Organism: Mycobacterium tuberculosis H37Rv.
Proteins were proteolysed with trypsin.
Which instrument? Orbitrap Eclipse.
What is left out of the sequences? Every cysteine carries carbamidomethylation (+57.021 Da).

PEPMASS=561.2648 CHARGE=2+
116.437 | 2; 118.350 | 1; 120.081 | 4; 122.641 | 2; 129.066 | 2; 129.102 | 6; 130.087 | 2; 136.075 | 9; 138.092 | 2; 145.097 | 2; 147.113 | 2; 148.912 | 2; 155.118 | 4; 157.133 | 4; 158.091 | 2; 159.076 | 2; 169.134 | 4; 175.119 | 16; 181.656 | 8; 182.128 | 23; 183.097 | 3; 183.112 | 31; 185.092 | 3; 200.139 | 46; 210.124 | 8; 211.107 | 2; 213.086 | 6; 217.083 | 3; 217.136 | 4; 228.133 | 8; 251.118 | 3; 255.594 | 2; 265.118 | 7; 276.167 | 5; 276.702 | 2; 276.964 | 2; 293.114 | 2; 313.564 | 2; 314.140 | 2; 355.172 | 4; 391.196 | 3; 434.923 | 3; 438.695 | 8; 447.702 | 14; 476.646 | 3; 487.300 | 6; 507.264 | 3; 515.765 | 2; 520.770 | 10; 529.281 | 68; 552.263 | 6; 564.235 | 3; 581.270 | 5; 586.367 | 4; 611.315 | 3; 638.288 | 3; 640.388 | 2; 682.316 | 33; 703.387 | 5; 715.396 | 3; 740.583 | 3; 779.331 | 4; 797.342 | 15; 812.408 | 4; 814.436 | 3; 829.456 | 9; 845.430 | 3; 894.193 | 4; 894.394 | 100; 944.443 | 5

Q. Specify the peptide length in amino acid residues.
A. Residues: 9.

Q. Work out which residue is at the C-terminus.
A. Arginine, i.e. R.

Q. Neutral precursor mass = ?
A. By the relation M = (m/z − 1.00728) × 2, M is 1120.515 Da.

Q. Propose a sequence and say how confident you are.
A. QVPDTW(+3.99)SER - 90%

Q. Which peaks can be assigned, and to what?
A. 158.091 y1-NH3 | 175.119 y1 | 185.092 int(PD-CO) | 200.139 a2 | 210.124 b2-H2O | 211.107 b2-NH3 | 213.086 int(PD) | 217.083 int(DT) | 228.133 b2 | 391.196 y3 | 438.695 y7-H2O^2 | 447.702 y7^2 | 552.263 prec-H2O^2 | 564.235 y4-NH3 | 581.270 y4 | 682.316 y5 | 779.331 y6-H2O | 797.342 y6 | 894.394 y7

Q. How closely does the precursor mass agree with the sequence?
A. With a calculated m/z of 561.2647, the error comes to +0.1 ppm.

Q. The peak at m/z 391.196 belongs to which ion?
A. The peak at m/z 391.196 is y3: the last 3 residues (SER), charge 1+.